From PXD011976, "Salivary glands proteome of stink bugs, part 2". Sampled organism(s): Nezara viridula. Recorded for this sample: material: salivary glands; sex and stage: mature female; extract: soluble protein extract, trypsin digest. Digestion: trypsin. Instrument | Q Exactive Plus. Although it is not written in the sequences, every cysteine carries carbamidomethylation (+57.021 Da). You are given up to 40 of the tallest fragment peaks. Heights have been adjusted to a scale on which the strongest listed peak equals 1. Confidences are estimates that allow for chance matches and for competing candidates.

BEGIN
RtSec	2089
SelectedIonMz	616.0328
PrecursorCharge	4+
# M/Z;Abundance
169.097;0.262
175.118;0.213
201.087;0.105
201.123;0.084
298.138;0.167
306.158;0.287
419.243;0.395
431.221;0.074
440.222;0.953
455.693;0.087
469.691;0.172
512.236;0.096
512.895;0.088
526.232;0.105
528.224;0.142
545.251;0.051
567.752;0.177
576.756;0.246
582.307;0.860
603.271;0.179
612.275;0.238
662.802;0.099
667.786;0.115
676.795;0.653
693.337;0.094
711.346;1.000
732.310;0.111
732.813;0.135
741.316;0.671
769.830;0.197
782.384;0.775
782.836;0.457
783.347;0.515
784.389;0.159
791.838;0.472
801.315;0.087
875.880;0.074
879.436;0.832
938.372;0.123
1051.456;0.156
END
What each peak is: 711.346 is y5, 440.222 is y7^2+, 582.307 is y4, 879.436 is y7, 782.384 is y6, 741.316 is b13^2+, 676.795 is b12^2+, 791.838 is b14^2+, 782.836 is b14-H2O^2+, 419.243 is y3, 306.158 is y2, 169.097 is internal-PA, 576.756 is b10^2+, 612.275 is b11^2+, 175.118 is y1, 603.271 is b11-H2O^2+, 567.752 is b10-H2O^2+, 469.691 is b8^2+, 298.138 is internal-PAE, 1051.456 is b9, 528.224 is b4, 732.813 is b13-H2O^2+ 13C, 938.372 is b8, 667.786 is b12-H2O^2+, 732.310 is b13-H2O^2+, 526.232 is b9^2+, 201.087 is internal-AE, 693.337 is y5-H2O, 801.315 is b7, 875.880 is b16^2+, 431.221 is y7-H2O^2+
Shortlist: {"FDQHSGEHLTAEETPAEYLMR": "99%"}
Error: +0.2 ppm
Bonds covered: 15 of 20
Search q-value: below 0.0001
Neutral mass: 2460.102 Da